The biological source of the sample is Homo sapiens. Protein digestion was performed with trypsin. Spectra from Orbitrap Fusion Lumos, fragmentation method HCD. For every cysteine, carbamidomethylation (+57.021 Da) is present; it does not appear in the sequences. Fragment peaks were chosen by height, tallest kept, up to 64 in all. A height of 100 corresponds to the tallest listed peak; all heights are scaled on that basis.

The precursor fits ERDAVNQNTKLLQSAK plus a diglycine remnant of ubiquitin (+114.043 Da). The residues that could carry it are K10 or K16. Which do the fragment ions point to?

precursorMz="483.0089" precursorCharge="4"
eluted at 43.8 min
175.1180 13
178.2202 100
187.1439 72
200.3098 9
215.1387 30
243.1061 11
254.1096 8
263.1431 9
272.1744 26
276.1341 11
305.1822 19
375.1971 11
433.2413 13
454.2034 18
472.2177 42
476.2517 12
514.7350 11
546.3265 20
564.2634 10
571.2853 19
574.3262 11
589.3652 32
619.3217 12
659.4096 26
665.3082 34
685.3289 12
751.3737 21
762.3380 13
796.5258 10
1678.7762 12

Site = K10; peptide = ERDAVNQNTK[+114.0429]LLQSAK. Placement on K10 fits y3 at 305.1822, y5 at 546.3265 and y6 at 659.4096; placement on K16 does not.

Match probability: 99%
Peak assignments: 305.1822: y3; 433.2413: y4; 454.2034: b4-H2O; 472.2177: b4; 546.3265: y5; 571.2853: b5; 659.4096: y6; 685.3289: b6